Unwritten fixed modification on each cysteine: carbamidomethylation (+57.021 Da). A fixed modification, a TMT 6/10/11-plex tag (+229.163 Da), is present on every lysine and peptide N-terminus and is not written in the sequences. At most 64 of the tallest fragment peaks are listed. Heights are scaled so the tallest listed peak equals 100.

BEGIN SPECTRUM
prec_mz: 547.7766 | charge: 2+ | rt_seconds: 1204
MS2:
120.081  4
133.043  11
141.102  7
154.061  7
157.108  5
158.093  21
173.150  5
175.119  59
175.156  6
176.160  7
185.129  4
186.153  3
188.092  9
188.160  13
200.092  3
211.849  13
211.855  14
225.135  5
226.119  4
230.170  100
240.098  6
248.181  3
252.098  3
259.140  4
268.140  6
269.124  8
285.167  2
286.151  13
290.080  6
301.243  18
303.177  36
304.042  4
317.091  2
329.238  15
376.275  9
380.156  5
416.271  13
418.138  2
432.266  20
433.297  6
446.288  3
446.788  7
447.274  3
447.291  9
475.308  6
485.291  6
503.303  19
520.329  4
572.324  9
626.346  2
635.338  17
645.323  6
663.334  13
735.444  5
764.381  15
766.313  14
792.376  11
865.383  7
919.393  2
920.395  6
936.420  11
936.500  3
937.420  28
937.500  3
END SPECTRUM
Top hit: VSSCEQR (almost certain)
PTMs: only the fixed ones; Calculated monoisotopic mass: 1093.5389 Da; Mass error: -0.2 ppm; Matched intensity: 58%; Bond coverage: 6 of 6; Precursor neutral mass: 1093.539 Da; Order not shown by the fragments: none
Peak labels: 175.12 y1, 303.18 y2, 766.31 y6, 329.24 b1, 416.27 b2, 503.30 b3, 663.33 b4, 792.38 b5, 157.11 y1-H2O, 158.09 y1-NH3, 285.17 y2-H2O, 286.15 y2-NH3, 485.29 b3-H2O, 645.32 b4-H2O, 301.24 a1, 475.31 a3, 635.34 a4, 764.38 a5, 418.14 CEQ internal, 133.04 C(cam) immonium, 230.17 tag ion

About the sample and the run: Sample from Mus musculus. Sample conditions: material: liver. The peptides come from proteins digested with trypsin. Spectra were acquired on Q Exactive HF.